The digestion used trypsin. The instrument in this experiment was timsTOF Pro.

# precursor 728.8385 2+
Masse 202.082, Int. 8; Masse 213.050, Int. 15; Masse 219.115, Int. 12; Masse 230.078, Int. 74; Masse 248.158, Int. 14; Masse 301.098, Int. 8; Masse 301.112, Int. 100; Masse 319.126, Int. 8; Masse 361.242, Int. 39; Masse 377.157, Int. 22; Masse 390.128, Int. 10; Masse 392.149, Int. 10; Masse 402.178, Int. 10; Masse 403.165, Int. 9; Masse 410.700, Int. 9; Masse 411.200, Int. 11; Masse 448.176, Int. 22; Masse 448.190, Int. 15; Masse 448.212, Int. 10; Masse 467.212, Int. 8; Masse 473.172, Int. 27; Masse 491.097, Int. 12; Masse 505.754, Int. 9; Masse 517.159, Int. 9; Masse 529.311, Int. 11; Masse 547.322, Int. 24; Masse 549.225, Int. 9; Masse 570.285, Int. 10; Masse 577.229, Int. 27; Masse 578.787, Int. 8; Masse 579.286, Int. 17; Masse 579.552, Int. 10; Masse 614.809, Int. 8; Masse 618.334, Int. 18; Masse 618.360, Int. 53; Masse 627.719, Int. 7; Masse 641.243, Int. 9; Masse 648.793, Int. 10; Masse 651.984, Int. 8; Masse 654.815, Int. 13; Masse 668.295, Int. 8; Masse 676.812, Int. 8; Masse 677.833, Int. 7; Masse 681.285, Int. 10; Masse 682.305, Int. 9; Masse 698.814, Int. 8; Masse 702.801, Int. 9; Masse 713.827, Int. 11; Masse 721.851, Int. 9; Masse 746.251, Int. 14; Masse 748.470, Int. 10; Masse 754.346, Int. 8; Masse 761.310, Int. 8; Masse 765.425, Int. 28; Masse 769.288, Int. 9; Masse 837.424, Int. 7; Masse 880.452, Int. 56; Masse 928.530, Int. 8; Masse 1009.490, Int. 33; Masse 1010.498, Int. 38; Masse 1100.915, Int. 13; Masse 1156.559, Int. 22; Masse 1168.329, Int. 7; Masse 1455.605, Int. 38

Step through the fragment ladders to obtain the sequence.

Converting the precursor at m/z 728.8385 (2+) to neutral mass gives 1455.662 Da.

y series read C-terminus first; origin at water plus a proton (19.018):
y2 248.158: +229.140 = possibly K + T
y3 361.242: +113.084 = L/I
y4 547.322: +186.080 = W
y5 618.360: +71.038 = A
y6 765.425: +147.065 = F
y7 880.452: +115.027 = D
y8 1009.490: +129.038 = E
y9 1156.559: +147.069 = F
Step from the last y ion to MH+: 300.11 = possibly H + Y, or N + W

b ions in order from the N-terminus, measured from a proton (1.007):
b2 230.078: +229.071 = possibly D + N
b3 301.112: +71.034 = A
b4 448.176: +147.064 = F
b5 577.229: +129.053 = E

Result: <gap 229.071>AFEDFAWL<gap 229.140>, incomplete where a mass is shown. Any L could be I.

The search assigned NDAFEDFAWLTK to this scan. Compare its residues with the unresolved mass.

Gap 229.071 -> ND (229.070)
Gap 229.140 -> TK (229.143)
Whole peptide: calculated 1455.667 Da, measured 1455.662.

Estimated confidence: 99%
Assigned peaks: 248.158 -> y2 +TK; 361.242 -> y3 +L; 547.322 -> y4 +W; 618.360 -> y5 +A; 765.425 -> y6 +F; 880.452 -> y7 +D; 1009.490 -> y8 +E; 1156.559 -> y9 +F; 578.787 -> y9^2+; 230.078 -> b2 +ND; 301.112 -> b3 +A; 448.176 -> b4 +F; 577.229 -> b5 +E; 529.311 -> y4-H2O; 213.050 -> b2-NH3; 202.082 -> a2; 549.225 -> a5; 1010.498 -> y8 isotope